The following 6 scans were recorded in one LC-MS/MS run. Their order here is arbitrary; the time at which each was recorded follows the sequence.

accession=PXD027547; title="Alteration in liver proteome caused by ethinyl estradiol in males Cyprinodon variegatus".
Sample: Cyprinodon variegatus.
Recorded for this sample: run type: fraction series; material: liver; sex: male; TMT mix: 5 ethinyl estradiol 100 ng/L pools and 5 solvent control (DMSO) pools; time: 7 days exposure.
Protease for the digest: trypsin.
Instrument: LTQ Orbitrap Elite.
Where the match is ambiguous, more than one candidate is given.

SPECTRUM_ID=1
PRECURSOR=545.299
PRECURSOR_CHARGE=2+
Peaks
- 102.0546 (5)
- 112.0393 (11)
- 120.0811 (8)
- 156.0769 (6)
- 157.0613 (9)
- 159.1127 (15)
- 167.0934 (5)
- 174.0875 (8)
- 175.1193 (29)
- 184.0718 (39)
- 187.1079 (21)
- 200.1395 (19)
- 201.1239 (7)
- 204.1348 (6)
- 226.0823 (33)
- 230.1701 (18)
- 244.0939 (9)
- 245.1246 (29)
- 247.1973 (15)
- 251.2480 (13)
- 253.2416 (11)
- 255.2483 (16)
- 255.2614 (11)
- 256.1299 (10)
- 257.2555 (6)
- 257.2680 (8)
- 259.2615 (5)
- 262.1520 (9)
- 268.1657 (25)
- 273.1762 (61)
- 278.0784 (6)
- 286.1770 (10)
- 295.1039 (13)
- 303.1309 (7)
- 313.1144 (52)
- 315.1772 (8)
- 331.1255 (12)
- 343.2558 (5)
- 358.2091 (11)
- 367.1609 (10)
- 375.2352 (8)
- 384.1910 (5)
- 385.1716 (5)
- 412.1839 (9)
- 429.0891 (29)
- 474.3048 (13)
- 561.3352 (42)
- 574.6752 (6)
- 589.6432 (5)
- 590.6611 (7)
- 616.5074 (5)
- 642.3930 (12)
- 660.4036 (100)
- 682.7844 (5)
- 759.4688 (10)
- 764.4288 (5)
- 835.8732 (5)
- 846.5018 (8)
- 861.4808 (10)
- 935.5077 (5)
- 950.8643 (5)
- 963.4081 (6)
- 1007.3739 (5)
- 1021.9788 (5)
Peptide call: (ac)-SNSVVSVISR [99%]
Peak labels:
ion	m/z
y(6)	660.4036
b(3)-18	313.1144
y(5)	561.3352
b(2)-18	226.0823
y(1)	175.1193
y(2)-17	245.1246
int SVV-18	268.1657
int SV	187.1079
int SV-28	159.1127
y(4)	474.3048
b(3)	331.1255
y(6)-18	642.3930
y(3)-17	358.2091
y(7)	759.4688
int SVV	286.1770
y(2)	262.1520
b(2)	244.0939
b(4)-18	412.1839
y(3)	375.2352
y(8)	846.5018
a(3)	303.1309
int IS	201.1239
a(1)	102.0546
Elution time: 110.8 minutes

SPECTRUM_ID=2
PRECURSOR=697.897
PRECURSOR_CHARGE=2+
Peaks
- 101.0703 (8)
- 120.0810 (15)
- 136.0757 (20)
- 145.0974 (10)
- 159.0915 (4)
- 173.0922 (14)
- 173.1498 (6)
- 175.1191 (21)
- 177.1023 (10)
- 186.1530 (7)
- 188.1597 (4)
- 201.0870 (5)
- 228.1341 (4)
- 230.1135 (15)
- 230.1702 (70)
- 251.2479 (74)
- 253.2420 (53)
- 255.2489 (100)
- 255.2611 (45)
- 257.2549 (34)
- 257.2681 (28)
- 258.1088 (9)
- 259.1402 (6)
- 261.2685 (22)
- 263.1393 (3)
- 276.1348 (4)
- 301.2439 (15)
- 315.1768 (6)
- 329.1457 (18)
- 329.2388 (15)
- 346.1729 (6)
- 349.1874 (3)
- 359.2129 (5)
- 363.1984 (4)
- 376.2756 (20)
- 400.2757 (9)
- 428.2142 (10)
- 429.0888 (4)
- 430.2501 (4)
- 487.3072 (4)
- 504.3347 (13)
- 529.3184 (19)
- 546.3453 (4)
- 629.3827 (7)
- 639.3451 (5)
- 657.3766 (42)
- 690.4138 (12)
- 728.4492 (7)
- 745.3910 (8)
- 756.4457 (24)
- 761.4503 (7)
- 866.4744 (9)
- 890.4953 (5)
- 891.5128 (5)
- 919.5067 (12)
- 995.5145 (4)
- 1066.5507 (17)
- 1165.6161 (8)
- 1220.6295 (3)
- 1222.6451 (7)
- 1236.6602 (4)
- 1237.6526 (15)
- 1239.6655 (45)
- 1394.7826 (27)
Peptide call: (tmt)-VAEQVYLSTR [99%]
Peak labels:
ion	m/z
intact tag	230.1702
b(4)	657.3766
prec	1394.7826
b(5)	756.4457
y(1)	175.1191
immonium Y	136.0757
b(3)	529.3184
int AEQ	329.1457
y(9)	1066.5507
a(1)	301.2439
b(1)	329.2388
b(6)	919.5067
int AEQV	428.2142
b(2)	400.2757
y(7)	866.4744
immonium Q	101.0703
a(4)	629.3827
a(5)	728.4492
y(2)-17	259.1402
y(3)-17	346.1729
y(5)	639.3451
a(6)	891.5128
y(3)	363.1984
y(8)	995.5145
Elution time: 94.1 minutes

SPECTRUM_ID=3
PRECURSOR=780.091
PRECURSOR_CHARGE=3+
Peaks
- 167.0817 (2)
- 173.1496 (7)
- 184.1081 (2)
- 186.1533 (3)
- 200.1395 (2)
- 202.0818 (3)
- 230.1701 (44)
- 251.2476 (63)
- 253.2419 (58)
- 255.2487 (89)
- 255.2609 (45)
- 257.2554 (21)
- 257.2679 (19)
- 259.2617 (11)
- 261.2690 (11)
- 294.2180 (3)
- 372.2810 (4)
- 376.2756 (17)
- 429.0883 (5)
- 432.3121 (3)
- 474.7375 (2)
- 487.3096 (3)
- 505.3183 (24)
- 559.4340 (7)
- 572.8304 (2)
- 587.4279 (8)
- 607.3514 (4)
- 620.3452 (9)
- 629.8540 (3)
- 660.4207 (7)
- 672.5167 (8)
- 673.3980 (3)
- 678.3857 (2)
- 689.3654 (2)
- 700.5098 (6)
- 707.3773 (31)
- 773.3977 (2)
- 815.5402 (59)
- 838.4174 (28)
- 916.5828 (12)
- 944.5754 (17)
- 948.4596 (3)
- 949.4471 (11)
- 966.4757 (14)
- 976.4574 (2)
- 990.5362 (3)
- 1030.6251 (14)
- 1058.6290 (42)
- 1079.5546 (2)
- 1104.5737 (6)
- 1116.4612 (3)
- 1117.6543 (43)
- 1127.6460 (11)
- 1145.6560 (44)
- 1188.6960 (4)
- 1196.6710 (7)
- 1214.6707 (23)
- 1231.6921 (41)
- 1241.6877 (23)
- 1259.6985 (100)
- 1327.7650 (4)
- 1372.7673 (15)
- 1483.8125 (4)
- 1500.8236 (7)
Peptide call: (tmt)-K(tmt)LDENSNIQMSDEK(tmt) [99%]
Peak labels:
ion	m/z
b(7)	1259.6985
b(3)	815.5402
b(6)	1145.6560
intact tag	230.1701
a(6)	1117.6543
b(5)	1058.6290
y(4)	707.3773
y(5)	838.4174
y(2)	505.3183
b(7)-18	1241.6877
b(4)	944.5754
y(1)	376.2756
y(6)	966.4757
a(5)	1030.6251
a(4)	916.5828
y(6)-17	949.4471
b(6)-18	1127.6460
y(3)	620.3452
b(1)	587.4279
a(2)	672.5167
a(1)	559.4340
b(2)	700.5098
b(9)-17	1483.8125
b(1)^2+	294.2180
y(2)-18	487.3096
y(6)-18	948.4596
int NS	202.0818
b(8)-17^2+	678.3857
y(7)	1079.5546
y(4)-18	689.3654
y(6)-18^2+	474.7375
Elution time: 85.0 minutes

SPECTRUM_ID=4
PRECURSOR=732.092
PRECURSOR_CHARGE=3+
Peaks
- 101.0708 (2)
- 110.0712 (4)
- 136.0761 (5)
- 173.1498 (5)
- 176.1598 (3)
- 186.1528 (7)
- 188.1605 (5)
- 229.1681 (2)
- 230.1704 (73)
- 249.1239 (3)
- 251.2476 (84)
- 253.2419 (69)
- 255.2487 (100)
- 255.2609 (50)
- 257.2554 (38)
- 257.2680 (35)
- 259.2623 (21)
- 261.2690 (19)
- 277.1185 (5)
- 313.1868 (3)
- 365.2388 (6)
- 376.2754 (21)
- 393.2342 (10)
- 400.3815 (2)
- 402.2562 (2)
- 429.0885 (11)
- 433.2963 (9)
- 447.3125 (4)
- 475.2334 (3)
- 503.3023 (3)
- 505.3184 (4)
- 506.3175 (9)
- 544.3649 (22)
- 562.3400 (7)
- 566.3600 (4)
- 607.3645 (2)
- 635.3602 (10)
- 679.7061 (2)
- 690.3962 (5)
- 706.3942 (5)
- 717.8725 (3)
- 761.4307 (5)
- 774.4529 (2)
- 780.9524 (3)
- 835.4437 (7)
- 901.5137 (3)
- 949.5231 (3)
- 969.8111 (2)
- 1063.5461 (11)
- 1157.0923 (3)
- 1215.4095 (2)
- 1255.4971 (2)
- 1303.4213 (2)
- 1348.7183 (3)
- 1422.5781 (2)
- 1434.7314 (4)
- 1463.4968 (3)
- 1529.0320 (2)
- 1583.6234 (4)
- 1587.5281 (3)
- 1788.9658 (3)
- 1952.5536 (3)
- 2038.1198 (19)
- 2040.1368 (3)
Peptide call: (tmt)-YLEAELDETK(tmt)PAK(tmt) [99%]
Peak labels:
ion	m/z
intact tag	230.1704
y(3)	544.3649
y(1)	376.2754
b(7)	1063.5461
b(3)	635.3602
b(1)	393.2342
b(2)	506.3175
b(5)	835.4437
a(1)	365.2388
immonium Y	136.0761
b(4)	706.3942
y(6)^2+	566.3600
y(2)	447.3125
y(12)^2+	901.5137
a(3)	607.3645
Elution time: 108.2 minutes

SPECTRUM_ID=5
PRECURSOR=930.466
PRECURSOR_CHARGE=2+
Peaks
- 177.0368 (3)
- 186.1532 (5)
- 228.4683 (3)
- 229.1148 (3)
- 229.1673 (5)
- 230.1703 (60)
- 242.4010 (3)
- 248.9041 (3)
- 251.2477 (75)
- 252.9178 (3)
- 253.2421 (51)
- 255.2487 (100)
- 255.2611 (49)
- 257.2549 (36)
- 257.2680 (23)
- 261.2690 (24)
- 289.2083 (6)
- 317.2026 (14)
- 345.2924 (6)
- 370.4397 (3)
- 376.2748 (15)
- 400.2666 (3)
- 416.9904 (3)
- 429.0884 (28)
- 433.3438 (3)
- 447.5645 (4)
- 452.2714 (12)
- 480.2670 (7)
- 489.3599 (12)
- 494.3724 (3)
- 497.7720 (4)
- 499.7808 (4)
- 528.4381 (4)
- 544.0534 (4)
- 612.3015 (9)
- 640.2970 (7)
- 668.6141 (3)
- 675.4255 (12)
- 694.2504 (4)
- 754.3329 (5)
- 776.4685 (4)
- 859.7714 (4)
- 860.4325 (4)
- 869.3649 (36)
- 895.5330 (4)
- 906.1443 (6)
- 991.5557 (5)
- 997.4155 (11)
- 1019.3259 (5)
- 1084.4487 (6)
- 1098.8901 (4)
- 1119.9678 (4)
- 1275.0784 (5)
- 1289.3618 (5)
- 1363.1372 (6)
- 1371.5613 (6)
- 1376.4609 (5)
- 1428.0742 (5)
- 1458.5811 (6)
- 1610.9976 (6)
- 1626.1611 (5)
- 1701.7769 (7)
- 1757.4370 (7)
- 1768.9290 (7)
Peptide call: (tmt)-SYC(cam)NDQSTGEIK(tmt) [99%]
Peak labels:
ion	m/z
intact tag	230.1703
b(5)	869.3649
y(1)	376.2748
b(1)	317.2026
y(2)	489.3599
a(2)	452.2714
y(4)	675.4255
b(6)	997.4155
a(3)	612.3015
b(2)	480.2670
b(3)	640.2970
a(1)	289.2083
b(10)	1371.5613
b(7)	1084.4487
b(4)	754.3329
y(7)	991.5557
y(5)	776.4685
Elution time: 73.5 minutes

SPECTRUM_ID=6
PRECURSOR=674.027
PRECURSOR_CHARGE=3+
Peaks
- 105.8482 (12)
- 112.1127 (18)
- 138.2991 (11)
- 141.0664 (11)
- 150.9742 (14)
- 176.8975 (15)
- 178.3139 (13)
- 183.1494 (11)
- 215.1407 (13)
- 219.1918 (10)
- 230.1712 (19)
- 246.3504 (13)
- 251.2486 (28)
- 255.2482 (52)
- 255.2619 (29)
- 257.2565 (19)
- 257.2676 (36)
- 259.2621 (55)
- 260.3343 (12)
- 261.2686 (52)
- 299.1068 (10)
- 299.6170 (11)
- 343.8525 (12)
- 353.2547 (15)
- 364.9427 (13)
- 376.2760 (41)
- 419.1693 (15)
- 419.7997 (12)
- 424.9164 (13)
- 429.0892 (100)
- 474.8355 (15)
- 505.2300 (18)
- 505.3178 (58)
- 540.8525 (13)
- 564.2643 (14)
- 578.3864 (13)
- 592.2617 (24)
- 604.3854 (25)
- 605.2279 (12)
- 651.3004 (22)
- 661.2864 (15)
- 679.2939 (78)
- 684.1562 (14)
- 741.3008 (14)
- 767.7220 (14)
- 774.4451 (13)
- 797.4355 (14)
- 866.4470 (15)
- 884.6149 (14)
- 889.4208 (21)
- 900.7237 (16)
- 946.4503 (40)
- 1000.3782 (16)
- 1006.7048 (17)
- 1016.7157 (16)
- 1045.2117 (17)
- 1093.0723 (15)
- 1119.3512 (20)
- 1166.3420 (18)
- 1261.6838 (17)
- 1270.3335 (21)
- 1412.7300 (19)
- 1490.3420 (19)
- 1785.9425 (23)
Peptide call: (tmt)-DC(cam)SSPLGLEDLVEK(tmt) [99%]
Peak labels:
ion	m/z
b(4)	679.2939
y(2)	505.3178
y(1)	376.2760
b(7)	946.4503
y(3)	604.3854
b(3)	592.2617
a(4)	651.3004
b(6)	889.4208
intact tag	230.1712
b(2)	505.2300
b(4)-18	661.2864
a(3)	564.2643
Elution time: 147.1 minutes